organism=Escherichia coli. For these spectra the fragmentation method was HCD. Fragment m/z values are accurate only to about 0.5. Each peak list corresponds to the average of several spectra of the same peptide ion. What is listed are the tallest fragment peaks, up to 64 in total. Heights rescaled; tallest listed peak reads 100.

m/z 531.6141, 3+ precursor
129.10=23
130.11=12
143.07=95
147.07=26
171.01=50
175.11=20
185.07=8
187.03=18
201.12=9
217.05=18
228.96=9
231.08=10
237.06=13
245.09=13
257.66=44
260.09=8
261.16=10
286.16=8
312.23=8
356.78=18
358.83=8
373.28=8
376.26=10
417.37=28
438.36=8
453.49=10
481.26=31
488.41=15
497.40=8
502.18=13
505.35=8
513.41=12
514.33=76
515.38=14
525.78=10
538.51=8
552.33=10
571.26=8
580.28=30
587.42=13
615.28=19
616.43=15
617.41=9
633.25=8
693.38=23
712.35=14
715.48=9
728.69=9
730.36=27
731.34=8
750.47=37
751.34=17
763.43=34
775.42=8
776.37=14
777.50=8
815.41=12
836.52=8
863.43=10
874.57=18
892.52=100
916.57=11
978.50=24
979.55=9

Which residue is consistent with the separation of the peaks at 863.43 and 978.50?
The step is 115.07; aspartate (D) has residue mass 115.03 and matches it.

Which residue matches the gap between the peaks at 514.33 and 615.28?
The observed gap, 100.95, agrees with the residue mass of threonine (T), 101.05.

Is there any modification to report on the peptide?
Nope.

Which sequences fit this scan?
DEVHVIGLDTPLER (secure, 99%)

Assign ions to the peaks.
175.11 y1, 217.05 a2, 245.09 b2, 257.66 y4 2+, 286.16 y2-H2O, 417.37 y3 or y11 3+, 481.26 b4, 514.33 y4, 515.38 y4 13C, 525.78 parent-H2O 3+, 552.33 a5, 580.28 b5, 615.28 y5, 693.38 b6, 712.35 y6-H2O, 730.36 y6, 731.34 y6 13C, 750.47 b7, 751.34 b7 13C, 863.43 b8, 978.50 b9, 979.55 b9 13C

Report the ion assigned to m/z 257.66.
m/z 257.66 is due to y4 2+, that is, the last 4 residues (PLER), charge 2+.

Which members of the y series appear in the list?
y1, y4, y5 and y6.

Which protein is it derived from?
Flagellar biosynthesis protein FlhA (flhA, P76298), residues 595 to 608.